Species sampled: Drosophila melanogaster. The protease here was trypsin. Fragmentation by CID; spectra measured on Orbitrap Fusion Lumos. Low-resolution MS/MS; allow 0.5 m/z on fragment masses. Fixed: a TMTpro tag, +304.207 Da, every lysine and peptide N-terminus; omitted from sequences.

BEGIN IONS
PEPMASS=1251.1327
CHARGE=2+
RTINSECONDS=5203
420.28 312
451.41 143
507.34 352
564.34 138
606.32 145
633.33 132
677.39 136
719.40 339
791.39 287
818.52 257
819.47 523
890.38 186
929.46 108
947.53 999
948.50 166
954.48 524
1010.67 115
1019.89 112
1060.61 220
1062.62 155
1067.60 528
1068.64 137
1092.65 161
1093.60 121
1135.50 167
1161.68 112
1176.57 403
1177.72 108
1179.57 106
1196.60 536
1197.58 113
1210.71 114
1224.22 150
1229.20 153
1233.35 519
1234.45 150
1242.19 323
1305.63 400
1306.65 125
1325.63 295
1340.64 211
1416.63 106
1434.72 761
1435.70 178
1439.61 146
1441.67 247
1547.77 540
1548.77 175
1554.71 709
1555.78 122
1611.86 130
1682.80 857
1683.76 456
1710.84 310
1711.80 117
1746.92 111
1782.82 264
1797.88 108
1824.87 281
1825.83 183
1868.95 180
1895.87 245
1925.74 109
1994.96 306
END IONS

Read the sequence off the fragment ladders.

The precursor ion at m/z 1251.1327 carries charge 2+, so its neutral mass is 2500.251 Da.

y fragments, read from the C-terminus, starting with one water and one proton (19.018):
y? 507.34: +488.32 = unidentified residues
y? 606.32: +98.98 = V
y? 719.40: +113.08 = L/I
y? 818.52: +99.12 = V
y? 947.53: +129.01 = E
y? 1062.62: +115.09 = D
y? 1176.57: +113.95 = N
y? 1305.63: +129.06 = E
y? 1434.72: +129.09 = E
y? 1547.77: +113.05 = L/I
y? 1710.84: +163.07 = Y
y? 1824.87: +114.03 = N
Last y ion to MH+: 676.39 = possibly W + W, after taking off the terminal +304.21

The b-ion series, read from the N-terminus, with a start of 1.007 (one proton):
b1 420.28: +419.27 = D with the terminal +304.21
b3 564.34: +144.06 = a gap that may be G + S (this step gives no order)
b4 677.39: +113.05 = L/I
b5 791.39: +114.00 = N
b6 954.48: +163.09 = Y
b7 1067.60: +113.12 = L/I
b8 1196.60: +129.00 = E
b9 1325.63: +129.03 = E
b10 1439.61: +113.98 = N
b11 1554.71: +115.10 = D
b13 1782.82: +228.11 = a gap that may be D + L/I, or E + V, or M + P, or N + N (this step gives no order)
b14 1895.87: +113.05 = L/I
b15 1994.96: +99.09 = V
Last b ion to whole peptide (MH+, less water): 488.29 = unidentified residues

Combined: D(144.06 Da)LNYLEENDEVLV(488.32 Da). These steps give only the mass of each gap. Each L may be isoleucine.

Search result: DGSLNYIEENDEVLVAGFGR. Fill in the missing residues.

Gap 144.06 -> GS (144.053)
Gap 488.32 -> AGFGR (488.250)
Total: 2500.241 Da calculated, 2500.251 Da from the precursor.

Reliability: 0.99
Assignments: 420.28 (b1); 507.34 (y5); 564.34 (b3); 606.32 (y6); 677.39 (b4); 719.40 (y7); 791.39 (b5); 818.52 (y8); 929.46 (y9-H2O); 947.53 (y9); 948.50 (y9 isotope); 954.48 (b6); 1062.62 (y10); 1067.60 (b7); 1068.64 (b7 isotope); 1176.57 (y11); 1177.72 (y11 isotope); 1179.57 (b8-NH3); 1196.60 (b8); 1197.58 (b8 isotope); 1242.19 (precursor-H2O^2); 1305.63 (y12); 1306.65 (y12 isotope); 1325.63 (b9); 1416.63 (y13-H2O); 1434.72 (y13); 1435.70 (y13 isotope); 1439.61 (b10); 1547.77 (y14); 1548.77 (y14 isotope); 1554.71 (b11); 1555.78 (b11 isotope); 1710.84 (y15); 1711.80 (y15 isotope); 1782.82 (b13); 1824.87 (y16); 1825.83 (y16 isotope); 1895.87 (b14); 1994.96 (b15)